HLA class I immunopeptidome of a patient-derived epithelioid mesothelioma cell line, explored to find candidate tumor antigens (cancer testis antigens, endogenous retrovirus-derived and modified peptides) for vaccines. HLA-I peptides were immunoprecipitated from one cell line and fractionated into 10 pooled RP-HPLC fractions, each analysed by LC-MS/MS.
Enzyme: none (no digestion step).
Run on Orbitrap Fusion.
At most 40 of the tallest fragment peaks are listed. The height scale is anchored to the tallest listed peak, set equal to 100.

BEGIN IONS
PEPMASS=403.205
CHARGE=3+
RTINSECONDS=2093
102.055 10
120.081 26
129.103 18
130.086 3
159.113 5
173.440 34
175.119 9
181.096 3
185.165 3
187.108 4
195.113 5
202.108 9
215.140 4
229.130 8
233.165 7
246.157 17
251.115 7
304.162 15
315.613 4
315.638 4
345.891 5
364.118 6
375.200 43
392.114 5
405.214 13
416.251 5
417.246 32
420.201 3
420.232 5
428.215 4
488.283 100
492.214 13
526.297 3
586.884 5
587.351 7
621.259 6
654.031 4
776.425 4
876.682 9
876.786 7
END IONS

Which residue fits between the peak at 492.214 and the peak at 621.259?
The separation is 129.045, consistent with glutamate (E) at residue mass 129.043.

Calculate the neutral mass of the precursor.
1206.593 Da = 3 × (m/z − 1.00728).

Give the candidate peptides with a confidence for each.
KTM[Oxidation]DEVIERA
ID confidence: 99%
Competing matches: none

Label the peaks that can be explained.
102.055  imm E
229.130  y2-NH3+
246.157  y2+
364.118  TM[Oxidation]D internal
375.200  y3+
392.114  M[Oxidation]DE internal
428.215  b4-CH4SO+
488.283  y4+
492.214  b4+
587.351  y5+
621.259  b5+

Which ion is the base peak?
The ion y4+ gives the peak at m/z 488.283; it corresponds to the last 4 residues (IERA), charge 1+.

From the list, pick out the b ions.
b4 and b5.

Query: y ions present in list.
y2, y3, y4 and y5.